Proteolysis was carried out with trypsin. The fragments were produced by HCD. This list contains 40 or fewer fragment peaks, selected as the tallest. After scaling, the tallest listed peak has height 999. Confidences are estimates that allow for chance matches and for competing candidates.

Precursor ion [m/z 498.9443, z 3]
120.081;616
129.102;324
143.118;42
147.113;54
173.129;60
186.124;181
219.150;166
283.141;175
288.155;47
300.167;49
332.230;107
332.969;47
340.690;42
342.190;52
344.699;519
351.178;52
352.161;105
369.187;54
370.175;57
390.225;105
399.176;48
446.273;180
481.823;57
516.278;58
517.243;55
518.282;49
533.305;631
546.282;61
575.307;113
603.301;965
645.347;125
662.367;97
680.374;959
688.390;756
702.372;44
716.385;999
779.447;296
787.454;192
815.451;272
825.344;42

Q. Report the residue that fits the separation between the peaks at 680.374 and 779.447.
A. The separation is 99.073, consistent with valine (V) at residue mass 99.068.

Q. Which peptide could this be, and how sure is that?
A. ANRGFGIVFSNGKK (0.99)

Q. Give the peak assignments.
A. {"120.081": "imm. F", "129.102": "y1-H2O", "147.113": "y1", "186.124": "internal GK", "300.167": "internal NGK", "332.230": "y3", "340.690": "y6^2+", "342.190": "b3", "390.225": "y7^2+", "446.273": "y4", "516.278": "y5-NH3", "518.282": "a5", "533.305": "y5", "546.282": "b5", "575.307": "a6", "603.301": "b6", "662.367": "y6-H2O", "680.374": "y6", "688.390": "a7", "716.385": "b7", "779.447": "y7", "787.454": "a8", "815.451": "b8"}